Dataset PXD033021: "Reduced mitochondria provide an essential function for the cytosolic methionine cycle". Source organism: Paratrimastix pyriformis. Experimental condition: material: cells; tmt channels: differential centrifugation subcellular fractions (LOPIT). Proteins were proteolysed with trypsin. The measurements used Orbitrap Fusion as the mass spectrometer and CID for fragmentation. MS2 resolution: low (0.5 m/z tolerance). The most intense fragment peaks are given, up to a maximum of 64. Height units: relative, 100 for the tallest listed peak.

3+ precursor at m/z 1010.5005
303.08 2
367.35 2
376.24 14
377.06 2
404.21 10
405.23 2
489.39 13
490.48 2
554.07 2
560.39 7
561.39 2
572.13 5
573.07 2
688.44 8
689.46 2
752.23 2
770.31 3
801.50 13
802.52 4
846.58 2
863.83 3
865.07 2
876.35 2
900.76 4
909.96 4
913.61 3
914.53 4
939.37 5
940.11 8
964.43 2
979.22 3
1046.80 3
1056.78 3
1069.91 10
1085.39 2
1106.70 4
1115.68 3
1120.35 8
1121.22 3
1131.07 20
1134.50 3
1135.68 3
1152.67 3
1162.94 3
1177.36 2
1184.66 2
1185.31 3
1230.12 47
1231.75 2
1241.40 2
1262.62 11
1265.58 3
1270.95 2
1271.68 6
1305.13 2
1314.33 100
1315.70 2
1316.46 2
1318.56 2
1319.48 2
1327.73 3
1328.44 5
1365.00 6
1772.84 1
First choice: [Acetyl]-METPAPTPATLGEDQC[Carbamidomethyl]C[Carbamidomethyl]DLVLQALK[TMT6plex]
Confidence in the match: 99%
Mods: acetylation on the N-terminus, carbamidomethylation on C16, carbamidomethylation on C17 and a TMT 6/10/11-plex tag on K25; Calculated mass: 3028.4758 Da; Matched intensity: 45%; Bonds covered: 11 of 24; Measured neutral mass: 3028.480 Da; Residues the ladder does not order: M1-E2, P4-A5, P6-T7, P8-A9, T10-L11, G12-V20
What each peak is:
ion	m/z
b2	303.08
y1	376.24
y1 isotope	377.06
b3	404.21
b3 isotope	405.23
y2	489.39
y2 isotope	490.48
y3	560.39
y3 isotope	561.39
b5	572.13
b5 isotope	573.07
y4	688.44
y4 isotope	689.46
b7	770.31
y5	801.50
y5 isotope	802.52
y14++	939.37
y16++	1046.80
y18++	1131.07
b11-H2O	1134.50
b11	1152.67
y20++	1230.12
y9-NH3	1271.68
b24++	1327.73